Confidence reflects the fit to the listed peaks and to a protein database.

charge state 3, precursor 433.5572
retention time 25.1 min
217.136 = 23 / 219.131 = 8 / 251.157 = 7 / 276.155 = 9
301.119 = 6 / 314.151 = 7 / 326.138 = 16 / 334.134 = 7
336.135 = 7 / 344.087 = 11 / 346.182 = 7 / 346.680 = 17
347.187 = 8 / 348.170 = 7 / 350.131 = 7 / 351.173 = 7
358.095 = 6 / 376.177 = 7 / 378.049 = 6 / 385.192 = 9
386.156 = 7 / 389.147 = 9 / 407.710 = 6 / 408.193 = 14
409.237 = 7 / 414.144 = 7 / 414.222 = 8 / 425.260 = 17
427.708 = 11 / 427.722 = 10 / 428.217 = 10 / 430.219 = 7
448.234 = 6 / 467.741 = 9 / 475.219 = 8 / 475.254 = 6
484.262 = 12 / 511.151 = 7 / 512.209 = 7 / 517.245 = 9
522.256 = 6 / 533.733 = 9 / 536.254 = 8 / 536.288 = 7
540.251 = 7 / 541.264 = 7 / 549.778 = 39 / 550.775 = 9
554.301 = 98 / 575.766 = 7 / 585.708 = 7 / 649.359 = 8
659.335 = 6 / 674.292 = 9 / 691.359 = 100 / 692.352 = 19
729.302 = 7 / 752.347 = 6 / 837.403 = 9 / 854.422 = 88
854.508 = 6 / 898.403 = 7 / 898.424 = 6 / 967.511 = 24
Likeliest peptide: SLMLYHEHLR [confident]
Mods: none
Mass error: -8.0 ppm
Intensity explained: 53%
Cleavages seen: 6 of 9
Protein: Nuclear pore complex protein Nup205 (NUP205, Q92621)
Species: Homo sapiens
Specificity: one end was not made by the enzyme
Order taken from the database: S1-L2, H8-R10
Matched peaks: 314.15 [b(3)-18], 346.18 [y(5)^2+], 408.19 [int(MLY)], 425.26 [y(3)], 427.72 [y(6)^2+], 475.25 [y(7)-18^2+], 484.26 [y(7)^2+], 517.25 [int(HEHL)], 536.29 [y(4)-18], 541.26 [y(8)-17^2+], 549.78 [y(8)^2+], 554.30 [y(4)], 691.36 [y(5)], 837.40 [y(6)-17], 854.42 [y(6)], 967.51 [y(7)]

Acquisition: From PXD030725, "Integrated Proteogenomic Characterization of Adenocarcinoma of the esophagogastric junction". The sample under study is from Homo sapiens. Proteins were cut into peptides with trypsin. Note that the instrument was autoflex.